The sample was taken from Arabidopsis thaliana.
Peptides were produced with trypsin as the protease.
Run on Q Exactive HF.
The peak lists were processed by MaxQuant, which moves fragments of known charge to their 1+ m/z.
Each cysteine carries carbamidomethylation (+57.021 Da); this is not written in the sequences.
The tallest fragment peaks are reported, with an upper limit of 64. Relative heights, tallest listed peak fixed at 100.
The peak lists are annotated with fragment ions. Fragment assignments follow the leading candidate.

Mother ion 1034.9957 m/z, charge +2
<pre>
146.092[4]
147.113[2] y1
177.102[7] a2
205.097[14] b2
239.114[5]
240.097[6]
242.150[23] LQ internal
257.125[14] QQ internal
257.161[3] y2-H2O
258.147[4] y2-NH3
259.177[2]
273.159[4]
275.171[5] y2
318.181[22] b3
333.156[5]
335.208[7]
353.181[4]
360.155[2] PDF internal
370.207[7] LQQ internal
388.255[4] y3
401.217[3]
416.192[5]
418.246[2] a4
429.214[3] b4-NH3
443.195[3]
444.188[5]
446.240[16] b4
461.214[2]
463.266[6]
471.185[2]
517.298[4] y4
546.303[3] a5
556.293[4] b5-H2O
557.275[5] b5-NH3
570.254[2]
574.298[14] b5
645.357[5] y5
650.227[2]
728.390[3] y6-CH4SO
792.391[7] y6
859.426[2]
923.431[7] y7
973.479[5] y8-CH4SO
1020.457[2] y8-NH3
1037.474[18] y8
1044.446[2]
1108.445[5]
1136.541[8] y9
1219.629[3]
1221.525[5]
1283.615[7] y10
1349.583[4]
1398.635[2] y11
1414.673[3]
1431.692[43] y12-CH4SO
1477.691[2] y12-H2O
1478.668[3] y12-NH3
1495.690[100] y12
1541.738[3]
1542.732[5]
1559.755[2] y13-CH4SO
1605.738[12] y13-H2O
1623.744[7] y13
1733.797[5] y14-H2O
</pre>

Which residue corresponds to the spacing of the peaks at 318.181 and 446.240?
The step is 128.059; glutamine (Q) has residue mass 128.059 and matches it.

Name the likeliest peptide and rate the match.
GFLQQPDFVNMM[+15.9949]QEIQK, confident